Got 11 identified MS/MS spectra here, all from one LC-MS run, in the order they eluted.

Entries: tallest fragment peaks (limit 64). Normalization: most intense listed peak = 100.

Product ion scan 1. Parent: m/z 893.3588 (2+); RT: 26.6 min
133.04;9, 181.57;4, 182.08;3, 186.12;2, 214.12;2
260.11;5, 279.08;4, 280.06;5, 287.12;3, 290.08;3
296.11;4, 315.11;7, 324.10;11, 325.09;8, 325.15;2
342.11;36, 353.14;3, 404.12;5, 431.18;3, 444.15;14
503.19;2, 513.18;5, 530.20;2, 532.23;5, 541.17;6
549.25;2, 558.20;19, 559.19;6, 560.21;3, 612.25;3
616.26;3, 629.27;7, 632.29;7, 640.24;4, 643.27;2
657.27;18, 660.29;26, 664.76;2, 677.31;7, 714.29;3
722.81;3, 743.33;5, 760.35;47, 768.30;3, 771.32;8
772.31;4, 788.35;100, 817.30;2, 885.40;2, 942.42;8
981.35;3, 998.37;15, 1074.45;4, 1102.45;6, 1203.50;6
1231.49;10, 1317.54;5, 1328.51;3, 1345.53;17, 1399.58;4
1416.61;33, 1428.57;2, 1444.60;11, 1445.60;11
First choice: RC[Carbamidomethyl]NTQQPGC[Carbamidomethyl]ENVC[Carbamidomethyl]Y - 99%
Mods: carbamidomethylation on C2, carbamidomethylation on C9 and carbamidomethylation on C13
Precursor neutral mass: 1784.703 Da
Peak identities: imm(C(cam)) = 133.04 | y1 = 182.08 | NV-CO internal = 186.12 | NV internal = 214.12 | VC[Carbamidomethyl] internal = 260.11 | C[Carbamidomethyl]E internal = 290.08 | PGC[Carbamidomethyl] internal = 315.11 | y2-H2O = 324.10 | y2 = 342.11 | C[Carbamidomethyl]EN internal = 404.12 | b3 = 431.18 | PGC[Carbamidomethyl]E internal = 444.15 | C[Carbamidomethyl]ENV internal = 503.19 | b4 = 532.23 | PGC[Carbamidomethyl]EN internal = 558.20 | a5 = 632.29 | b5-NH3 = 643.27 | PGC[Carbamidomethyl]ENV internal = 657.27 | b5 = 660.29 | b11-NH3^2 = 664.76 | b12-NH3^2 = 714.29 | b12^2 = 722.81 | a6 = 760.35 | b6-NH3 = 771.32 | b6 = 788.35 | b7 = 885.40 | b8 = 942.42 | y8-NH3 = 981.35 | y8 = 998.37 | a9 = 1074.45 | b9 = 1102.45 | a10 = 1203.50 | b10 = 1231.49 | a11 = 1317.54 | b11-NH3 = 1328.51 | b11 = 1345.53 | a12 = 1416.61 | b12 = 1444.60 | b12 13C = 1445.60

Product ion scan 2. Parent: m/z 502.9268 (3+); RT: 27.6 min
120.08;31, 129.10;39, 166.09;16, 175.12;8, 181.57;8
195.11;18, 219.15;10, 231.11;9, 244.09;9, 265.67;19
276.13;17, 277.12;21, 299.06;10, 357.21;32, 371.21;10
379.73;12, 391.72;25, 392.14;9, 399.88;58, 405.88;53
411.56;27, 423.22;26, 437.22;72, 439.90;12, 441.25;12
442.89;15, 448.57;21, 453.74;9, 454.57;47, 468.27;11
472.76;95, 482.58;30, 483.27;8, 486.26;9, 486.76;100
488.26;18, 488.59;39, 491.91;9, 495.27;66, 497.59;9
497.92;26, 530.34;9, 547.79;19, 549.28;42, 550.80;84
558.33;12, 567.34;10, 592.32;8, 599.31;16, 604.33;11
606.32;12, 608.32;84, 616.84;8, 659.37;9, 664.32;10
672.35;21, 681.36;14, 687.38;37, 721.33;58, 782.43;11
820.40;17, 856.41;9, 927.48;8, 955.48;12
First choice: KRSSVEVGDTRSW - 90%
Mods: none
Precursor neutral mass: 1505.759 Da
Peak identities: b4-H2O = 441.25 | a5 = 530.34 | y4 = 549.28 | b5 = 558.33 | b6 = 687.38 | y6 = 721.33 | y7 = 820.40

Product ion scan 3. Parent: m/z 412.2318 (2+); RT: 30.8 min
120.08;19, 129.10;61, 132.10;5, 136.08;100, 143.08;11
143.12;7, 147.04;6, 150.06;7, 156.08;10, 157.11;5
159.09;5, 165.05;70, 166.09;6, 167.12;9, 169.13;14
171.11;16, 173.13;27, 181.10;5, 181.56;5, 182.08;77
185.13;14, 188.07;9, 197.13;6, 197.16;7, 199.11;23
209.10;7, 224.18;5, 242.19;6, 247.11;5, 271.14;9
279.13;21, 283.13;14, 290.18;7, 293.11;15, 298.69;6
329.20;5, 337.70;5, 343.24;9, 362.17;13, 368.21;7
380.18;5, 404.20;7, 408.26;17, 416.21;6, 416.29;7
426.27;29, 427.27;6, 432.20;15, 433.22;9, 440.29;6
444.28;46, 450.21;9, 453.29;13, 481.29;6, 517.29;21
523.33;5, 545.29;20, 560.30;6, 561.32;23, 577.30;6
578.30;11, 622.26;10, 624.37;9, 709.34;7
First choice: KLTTPTY - 99%
Mods: none
Precursor neutral mass: 822.449 Da
Peak identities: imm(Y) = 136.08 | y1 = 182.08 | b2-H2O = 224.18 | b2 = 242.19 | y2 = 283.13 | b3 = 343.24 | y3-H2O = 362.17 | y3 = 380.18 | a4 = 416.29 | b4-H2O = 426.27 | b4 = 444.28 | b5-H2O = 523.33 | b6-H2O = 624.37

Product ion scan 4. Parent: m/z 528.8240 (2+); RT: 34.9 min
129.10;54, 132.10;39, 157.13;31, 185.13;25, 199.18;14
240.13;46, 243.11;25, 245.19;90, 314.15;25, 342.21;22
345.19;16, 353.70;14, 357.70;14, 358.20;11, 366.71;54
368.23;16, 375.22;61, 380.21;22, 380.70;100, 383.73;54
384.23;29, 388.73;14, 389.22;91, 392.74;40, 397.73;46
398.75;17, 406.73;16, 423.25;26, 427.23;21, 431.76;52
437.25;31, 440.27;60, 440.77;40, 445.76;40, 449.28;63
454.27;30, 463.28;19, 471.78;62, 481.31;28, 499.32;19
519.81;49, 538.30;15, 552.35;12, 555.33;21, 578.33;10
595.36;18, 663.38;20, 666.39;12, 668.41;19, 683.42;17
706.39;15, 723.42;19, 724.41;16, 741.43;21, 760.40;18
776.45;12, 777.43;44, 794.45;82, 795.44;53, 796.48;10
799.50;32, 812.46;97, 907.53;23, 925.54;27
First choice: EKKLNQALL - 99%
Mods: none
Precursor neutral mass: 1055.633 Da
Peak identities: y1 = 132.10 | b2-H2O = 240.13 | y2 = 245.19 | NQA internal = 314.15 | b3-H2O = 368.23 | b7-H2O^2 = 397.73 | b7^2 = 406.73 | LNQA internal = 427.23 | b8-H2O^2 = 454.27 | b8^2 = 463.28 | b4-H2O = 481.31 | b4 = 499.32 | p-H2O^2 = 519.81 | b5-H2O = 595.36 | b6-H2O = 723.42 | b6-NH3 = 724.41 | b6 = 741.43 | b7-H2O = 794.45 | y7 = 799.50 | b7 = 812.46 | b8-H2O = 907.53 | b8 = 925.54

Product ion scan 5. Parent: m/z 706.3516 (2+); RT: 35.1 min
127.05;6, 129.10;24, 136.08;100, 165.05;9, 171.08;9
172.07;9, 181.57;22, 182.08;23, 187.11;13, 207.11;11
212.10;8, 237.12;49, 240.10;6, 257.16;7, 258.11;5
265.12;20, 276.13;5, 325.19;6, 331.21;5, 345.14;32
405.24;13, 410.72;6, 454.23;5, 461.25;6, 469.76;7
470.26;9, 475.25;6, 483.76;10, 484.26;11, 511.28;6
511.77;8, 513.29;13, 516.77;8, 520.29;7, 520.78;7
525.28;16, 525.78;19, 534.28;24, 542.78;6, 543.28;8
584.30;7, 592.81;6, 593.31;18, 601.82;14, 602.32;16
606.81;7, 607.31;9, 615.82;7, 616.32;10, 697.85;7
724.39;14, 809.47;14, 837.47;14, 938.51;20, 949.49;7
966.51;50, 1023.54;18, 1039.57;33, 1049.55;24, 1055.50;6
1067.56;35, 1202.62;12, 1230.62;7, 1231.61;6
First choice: GNGKRPNLETYY - 99%
Mods: none
Precursor neutral mass: 1410.689 Da
Peak identities: imm(Y) = 136.08 | b2 = 172.07 | y1 = 182.08 | PN internal = 212.10 | TY-CO internal = 237.12 | TY internal = 265.12 | PNL internal = 325.19 | y2 = 345.14 | b8-NH3^2 = 410.72 | PNLE internal = 454.23 | b9-NH3^2 = 475.25 | b9^2 = 483.76 | b9^2 13C = 484.26 | b5 = 513.29 | b10-H2O^2 = 525.28 | b10-NH3^2 = 525.78 | b10^2 = 534.28 | b6-NH3 = 593.31 | b11-H2O^2 = 606.81 | b11-NH3^2 = 607.31 | b11^2 = 615.82 | b11^2 13C = 616.32 | p-NH3^2 = 697.85 | b7 = 724.39 | a8 = 809.47 | b8 = 837.47 | a9 = 938.51 | b9-NH3 = 949.49 | b9 = 966.51 | a10 = 1039.57 | b10-H2O = 1049.55 | b10 = 1067.56 | a11 = 1202.62 | b11 = 1230.62

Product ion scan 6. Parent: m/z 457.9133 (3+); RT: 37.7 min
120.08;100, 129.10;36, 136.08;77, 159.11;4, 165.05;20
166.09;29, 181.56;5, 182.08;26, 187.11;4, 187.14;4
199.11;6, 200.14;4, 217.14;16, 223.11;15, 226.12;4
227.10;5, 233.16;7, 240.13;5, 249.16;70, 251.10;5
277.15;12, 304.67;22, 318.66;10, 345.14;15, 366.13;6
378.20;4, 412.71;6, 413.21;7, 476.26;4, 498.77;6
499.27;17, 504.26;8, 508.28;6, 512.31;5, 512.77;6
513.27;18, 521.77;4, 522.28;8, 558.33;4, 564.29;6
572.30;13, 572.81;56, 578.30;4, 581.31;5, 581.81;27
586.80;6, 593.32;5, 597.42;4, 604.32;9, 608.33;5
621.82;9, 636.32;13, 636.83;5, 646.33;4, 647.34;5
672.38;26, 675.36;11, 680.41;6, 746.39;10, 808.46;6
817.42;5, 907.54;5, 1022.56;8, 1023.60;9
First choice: VSYDVQKRTIY - 99%
Mods: none
Precursor neutral mass: 1370.718 Da
Peak identities: imm(Y) = 136.08 | a2 = 159.11 | y1 = 182.08 | b2 = 187.11 | y2-H2O = 277.15 | y3-H2O = 378.20 | y9^2 = 593.32 | y10^2 = 636.83 | y5 = 680.41 | y6 = 808.46 | y7 = 907.54 | y8 = 1022.56

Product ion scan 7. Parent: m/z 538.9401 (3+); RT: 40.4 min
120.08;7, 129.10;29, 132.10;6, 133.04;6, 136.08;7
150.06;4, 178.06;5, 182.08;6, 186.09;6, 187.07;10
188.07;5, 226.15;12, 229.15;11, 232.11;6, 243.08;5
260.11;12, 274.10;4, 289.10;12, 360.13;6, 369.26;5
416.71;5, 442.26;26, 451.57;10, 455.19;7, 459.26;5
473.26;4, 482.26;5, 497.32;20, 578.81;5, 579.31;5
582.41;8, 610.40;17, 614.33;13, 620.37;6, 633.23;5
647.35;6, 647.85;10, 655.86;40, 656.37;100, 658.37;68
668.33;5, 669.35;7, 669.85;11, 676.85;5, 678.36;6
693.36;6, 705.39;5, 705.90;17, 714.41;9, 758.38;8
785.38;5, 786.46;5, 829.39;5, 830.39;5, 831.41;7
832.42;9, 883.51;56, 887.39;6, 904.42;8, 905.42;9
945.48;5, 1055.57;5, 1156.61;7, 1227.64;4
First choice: VC[Carbamidomethyl]QATGDPKPRVTW - 99%
Mods: carbamidomethylation on C2
Precursor neutral mass: 1613.798 Da
Peak identities: imm(C(cam)) = 133.04 | a2 = 232.11 | b2 = 260.11 | TGD internal = 274.10 | C[Carbamidomethyl]QA internal = 360.13 | y7^2 = 442.26 | y10^2 = 578.81 | y10^2 13C = 579.31 | y11^2 = 614.33 | y5 = 658.37 | y12-H2O^2 = 669.35 | y12-NH3^2 = 669.85 | y12^2 = 678.36 | y13^2 = 758.38 | y6 = 786.46 | y7 = 883.51 | y9 = 1055.57 | y10 = 1156.61 | y11 = 1227.64

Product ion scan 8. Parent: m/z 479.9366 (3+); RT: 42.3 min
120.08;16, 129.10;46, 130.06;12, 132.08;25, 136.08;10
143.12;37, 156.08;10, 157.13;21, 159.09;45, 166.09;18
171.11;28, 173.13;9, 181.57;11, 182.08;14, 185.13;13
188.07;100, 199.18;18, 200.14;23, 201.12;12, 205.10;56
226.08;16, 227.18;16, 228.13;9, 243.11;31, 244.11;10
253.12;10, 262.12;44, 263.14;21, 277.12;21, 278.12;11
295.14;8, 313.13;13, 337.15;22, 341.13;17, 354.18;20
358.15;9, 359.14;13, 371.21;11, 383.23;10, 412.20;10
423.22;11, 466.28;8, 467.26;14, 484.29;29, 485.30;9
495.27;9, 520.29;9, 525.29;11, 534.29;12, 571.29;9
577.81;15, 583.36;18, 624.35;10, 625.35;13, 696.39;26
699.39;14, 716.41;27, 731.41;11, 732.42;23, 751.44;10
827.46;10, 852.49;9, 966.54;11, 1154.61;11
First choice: VALSTNTTKVKEF - 99%
Mods: none
Precursor neutral mass: 1436.788 Da
Peak identities: imm(F) = 120.08 | a2 = 143.12 | y1 = 166.09 | b2 = 171.11 | y2-H2O = 277.12 | y3 = 423.22 | y9-H2O^2 = 525.29 | y9^2 = 534.29 | y10^2 = 577.81 | y11-H2O^2 = 625.35 | y6 = 751.44 | y7 = 852.49 | y8 = 966.54 | y10 = 1154.61
Another precursor seems to contribute: NQKIVNGW [z=2] - y1 = 205.10 | b2 = 243.11 | y2 = 262.12 | b3 = 371.21 | b4 = 484.29 | b5 = 583.36 | y6 = 716.41

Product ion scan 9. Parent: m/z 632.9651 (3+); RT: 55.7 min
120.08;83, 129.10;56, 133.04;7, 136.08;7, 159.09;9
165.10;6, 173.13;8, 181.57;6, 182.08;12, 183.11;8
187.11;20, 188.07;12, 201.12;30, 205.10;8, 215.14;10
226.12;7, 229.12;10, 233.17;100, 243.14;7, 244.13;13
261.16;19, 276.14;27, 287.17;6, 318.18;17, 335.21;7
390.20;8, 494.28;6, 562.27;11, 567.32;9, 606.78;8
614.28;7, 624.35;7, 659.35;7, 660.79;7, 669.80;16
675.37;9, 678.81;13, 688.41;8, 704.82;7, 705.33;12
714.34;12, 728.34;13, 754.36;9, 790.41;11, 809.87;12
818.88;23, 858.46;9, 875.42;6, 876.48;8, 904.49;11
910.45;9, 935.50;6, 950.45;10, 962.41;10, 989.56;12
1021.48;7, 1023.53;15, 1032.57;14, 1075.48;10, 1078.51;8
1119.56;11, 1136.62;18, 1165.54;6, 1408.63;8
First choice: FIEVEC[Carbamidomethyl]SNKDLHSGVY - 90%
Mods: carbamidomethylation on C6
Precursor neutral mass: 1895.873 Da
Peak identities: imm(F) = 120.08 | imm(C(cam)) = 133.04 | imm(Y) = 136.08 | y1 = 182.08 | SGV-H2O internal = 226.12 | a2 = 233.17 | SGV internal = 244.13 | b2 = 261.16 | b3 = 390.20 | KDLH internal = 494.28 | y5 = 562.27 | y12^2 = 704.82 | b12-NH3^2 = 728.34 | y13^2 = 754.36 | y14-H2O^2 = 809.87 | y14^2 = 818.88 | y15^2 = 875.42 | b8-NH3 = 962.41 | y10 = 1119.56 | y12 = 1408.63

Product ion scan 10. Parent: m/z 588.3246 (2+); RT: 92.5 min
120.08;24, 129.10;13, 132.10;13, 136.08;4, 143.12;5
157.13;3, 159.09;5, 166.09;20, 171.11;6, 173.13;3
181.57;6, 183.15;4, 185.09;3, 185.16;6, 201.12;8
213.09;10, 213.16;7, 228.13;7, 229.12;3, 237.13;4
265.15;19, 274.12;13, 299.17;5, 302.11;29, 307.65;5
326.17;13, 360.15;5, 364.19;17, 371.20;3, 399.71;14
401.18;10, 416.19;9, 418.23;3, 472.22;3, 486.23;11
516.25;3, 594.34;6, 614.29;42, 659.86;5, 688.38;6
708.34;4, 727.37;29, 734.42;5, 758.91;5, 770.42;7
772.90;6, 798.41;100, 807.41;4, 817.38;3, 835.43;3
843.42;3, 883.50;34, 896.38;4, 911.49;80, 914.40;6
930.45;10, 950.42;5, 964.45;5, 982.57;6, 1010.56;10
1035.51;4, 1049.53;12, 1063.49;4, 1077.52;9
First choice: RVDDQIAIVF - 99%
Mods: none
Precursor neutral mass: 1174.635 Da
Peak identities: imm(F) = 120.08 | y1 = 166.09 | IV-CO internal = 185.16 | IV internal = 213.16 | y2 = 265.15 | b5^2 = 307.65 | b6^2 = 364.19 | b7^2 = 399.71 | b4 = 486.23 | b5 = 614.29 | b6 = 727.37 | a7 = 770.42 | b7 = 798.41 | a8 = 883.50 | b8 = 911.49 | a9 = 982.57 | b9 = 1010.56

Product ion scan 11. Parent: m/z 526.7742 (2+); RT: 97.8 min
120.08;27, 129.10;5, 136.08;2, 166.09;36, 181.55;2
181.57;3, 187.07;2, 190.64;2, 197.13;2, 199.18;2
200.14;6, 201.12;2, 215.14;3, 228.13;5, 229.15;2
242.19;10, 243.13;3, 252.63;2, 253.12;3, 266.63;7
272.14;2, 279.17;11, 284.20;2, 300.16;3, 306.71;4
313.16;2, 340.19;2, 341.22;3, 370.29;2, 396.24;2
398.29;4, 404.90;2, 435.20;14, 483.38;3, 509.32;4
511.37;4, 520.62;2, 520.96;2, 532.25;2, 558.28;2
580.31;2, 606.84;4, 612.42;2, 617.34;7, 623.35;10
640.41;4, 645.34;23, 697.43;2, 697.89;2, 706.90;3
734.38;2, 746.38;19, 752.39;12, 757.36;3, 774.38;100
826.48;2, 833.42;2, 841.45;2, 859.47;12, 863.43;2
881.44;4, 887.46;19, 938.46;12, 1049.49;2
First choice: RDYPLELF - 99%
Mods: none
Precursor neutral mass: 1051.534 Da
Peak identities: imm(F) = 120.08 | imm(Y) = 136.08 | y1 = 166.09 | LE-CO internal = 215.14 | LE internal = 243.13 | b4^2 = 266.63 | b2 = 272.14 | y2 = 279.17 | PLE internal = 340.19 | b3 = 435.20 | b4 = 532.25 | a5 = 617.34 | b5 = 645.34 | a6 = 746.38 | b6-NH3 = 757.36 | b6 = 774.38 | a7 = 859.47 | b7 = 887.46
Another precursor seems to contribute: RKLLEGEETRLSF [z=3] - y2 = 253.12 | b3 = 398.29 | b4 = 511.37 | y5 = 623.35 | b5 = 640.41 | b6 = 697.43 | y6 = 752.39 | b7 = 826.48 | y7 = 881.44 | y8 = 938.46

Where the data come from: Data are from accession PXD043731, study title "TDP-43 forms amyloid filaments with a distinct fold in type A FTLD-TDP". organism=Homo sapiens. Protease for the digest: chymotrypsin. The mass spectrometer used was Orbitrap Eclipse, with HCD as the fragmentation method.